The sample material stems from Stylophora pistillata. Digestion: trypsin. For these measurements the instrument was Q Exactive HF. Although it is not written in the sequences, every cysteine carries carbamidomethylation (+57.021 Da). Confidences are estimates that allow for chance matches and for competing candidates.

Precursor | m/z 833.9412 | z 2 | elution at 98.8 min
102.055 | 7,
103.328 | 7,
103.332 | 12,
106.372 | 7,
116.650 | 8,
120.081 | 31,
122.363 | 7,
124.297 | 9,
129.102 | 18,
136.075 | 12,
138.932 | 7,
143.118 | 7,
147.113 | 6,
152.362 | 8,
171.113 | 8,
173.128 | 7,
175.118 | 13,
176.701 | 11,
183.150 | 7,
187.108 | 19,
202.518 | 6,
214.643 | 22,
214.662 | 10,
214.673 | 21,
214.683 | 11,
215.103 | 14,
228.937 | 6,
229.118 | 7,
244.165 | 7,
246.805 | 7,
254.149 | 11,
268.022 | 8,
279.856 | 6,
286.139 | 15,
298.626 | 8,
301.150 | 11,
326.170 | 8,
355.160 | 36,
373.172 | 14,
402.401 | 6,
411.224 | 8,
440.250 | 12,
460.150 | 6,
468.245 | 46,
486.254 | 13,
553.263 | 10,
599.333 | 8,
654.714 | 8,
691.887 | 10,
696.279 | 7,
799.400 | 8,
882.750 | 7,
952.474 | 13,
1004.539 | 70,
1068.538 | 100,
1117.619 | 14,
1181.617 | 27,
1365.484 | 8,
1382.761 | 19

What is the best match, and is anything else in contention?
#1 DVASLLPATFVTASM(ox)K | secure, 99%

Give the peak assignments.
y10 (1068.54); y10-CH4SO (1004.54); b5-H2O (468.25); b4-H2O (355.16); immonium F (120.08); y11 (1181.62); a2 (187.11); y1-H2O (129.10); b3 (286.14); b2 (215.10); y11-CH4SO (1117.62); b4 (373.17); b5 (486.25); y5 (553.26); internal-VA (171.11); b6 (599.33); y7 (799.40); internal-VA-CO (143.12); y1 (147.11)

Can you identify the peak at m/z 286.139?
m/z 286.139 is identified as b3, representing the first 3 residues (DVA), charge 1+.

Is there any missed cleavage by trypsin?
No.

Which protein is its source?
Hephaestin (HEPH, A0A2B4SD74), residues 322 to 337.

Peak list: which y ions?
y1, y5, y7, y10 and y11.